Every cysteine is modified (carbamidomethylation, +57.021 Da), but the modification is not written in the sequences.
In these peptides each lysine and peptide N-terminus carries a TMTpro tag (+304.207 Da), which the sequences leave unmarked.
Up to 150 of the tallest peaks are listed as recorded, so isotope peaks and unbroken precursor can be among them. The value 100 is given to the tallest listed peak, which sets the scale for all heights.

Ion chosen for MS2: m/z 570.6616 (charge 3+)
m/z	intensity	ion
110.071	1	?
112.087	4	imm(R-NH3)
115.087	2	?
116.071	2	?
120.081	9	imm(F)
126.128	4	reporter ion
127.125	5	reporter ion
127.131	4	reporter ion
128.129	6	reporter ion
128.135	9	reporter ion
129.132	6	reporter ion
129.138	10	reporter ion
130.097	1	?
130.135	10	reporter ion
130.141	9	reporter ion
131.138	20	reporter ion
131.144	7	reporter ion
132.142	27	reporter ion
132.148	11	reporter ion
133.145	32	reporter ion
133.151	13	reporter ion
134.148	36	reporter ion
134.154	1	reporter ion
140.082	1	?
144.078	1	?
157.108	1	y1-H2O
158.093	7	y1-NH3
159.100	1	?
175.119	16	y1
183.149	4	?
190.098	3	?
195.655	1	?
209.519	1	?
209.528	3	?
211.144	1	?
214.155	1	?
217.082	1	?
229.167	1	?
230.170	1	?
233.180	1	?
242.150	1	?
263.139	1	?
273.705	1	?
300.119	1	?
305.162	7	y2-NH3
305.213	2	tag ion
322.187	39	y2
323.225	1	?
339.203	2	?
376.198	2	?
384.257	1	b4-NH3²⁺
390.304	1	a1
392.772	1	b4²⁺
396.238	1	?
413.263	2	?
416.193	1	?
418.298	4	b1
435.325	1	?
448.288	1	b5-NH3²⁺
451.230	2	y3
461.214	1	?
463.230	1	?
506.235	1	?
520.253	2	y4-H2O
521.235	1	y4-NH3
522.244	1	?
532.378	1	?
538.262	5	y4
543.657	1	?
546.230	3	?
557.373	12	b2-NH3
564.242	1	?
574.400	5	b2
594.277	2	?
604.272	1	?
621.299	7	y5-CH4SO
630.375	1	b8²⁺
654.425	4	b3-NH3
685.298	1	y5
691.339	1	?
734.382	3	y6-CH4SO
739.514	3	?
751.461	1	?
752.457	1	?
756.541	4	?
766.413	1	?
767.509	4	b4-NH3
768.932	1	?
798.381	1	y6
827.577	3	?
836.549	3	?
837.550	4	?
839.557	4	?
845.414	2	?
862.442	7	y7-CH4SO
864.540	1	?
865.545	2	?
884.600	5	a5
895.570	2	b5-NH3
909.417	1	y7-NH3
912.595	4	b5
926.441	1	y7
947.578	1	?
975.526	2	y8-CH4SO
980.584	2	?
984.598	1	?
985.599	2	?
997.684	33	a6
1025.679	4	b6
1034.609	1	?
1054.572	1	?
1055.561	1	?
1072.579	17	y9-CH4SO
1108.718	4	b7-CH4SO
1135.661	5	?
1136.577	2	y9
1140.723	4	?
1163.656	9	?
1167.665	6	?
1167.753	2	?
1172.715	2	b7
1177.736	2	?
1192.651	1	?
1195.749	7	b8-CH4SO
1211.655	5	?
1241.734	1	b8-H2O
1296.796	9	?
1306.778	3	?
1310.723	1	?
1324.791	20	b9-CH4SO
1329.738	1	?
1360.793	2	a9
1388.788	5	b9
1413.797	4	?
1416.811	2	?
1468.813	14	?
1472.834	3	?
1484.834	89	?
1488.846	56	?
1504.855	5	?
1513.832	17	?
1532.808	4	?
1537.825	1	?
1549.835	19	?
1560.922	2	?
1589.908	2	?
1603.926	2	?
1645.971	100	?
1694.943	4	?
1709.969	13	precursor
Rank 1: IRPIQIM[Oxidation]SEFR
Assignment confidence: confident
Could also be: -
Error: +0.6 ppm
Cleavages seen: 9 of 10
Source protein: Catenin alpha-3-like (LOC103054171, A0A9F3QRN8)
Protein positions: 136-146
Organism: Python bivittatus
Measured neutral mass: 1708.963 Da

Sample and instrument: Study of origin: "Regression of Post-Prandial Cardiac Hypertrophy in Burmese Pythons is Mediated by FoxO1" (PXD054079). Organism of origin: Python bivittatus. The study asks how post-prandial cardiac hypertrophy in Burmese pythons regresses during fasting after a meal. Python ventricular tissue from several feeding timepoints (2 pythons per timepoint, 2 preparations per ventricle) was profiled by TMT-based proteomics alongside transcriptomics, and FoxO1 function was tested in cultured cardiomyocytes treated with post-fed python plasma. Recorded for this sample: material: heart ventricle tissue; mixed: pooled feeding timepoints (TMT multiplex). The digesting enzyme was trypsin. Tandem mass spectra were obtained on Q Exactive HF-X. Fragments with a clear isotope pattern were recalculated as singly charged ions.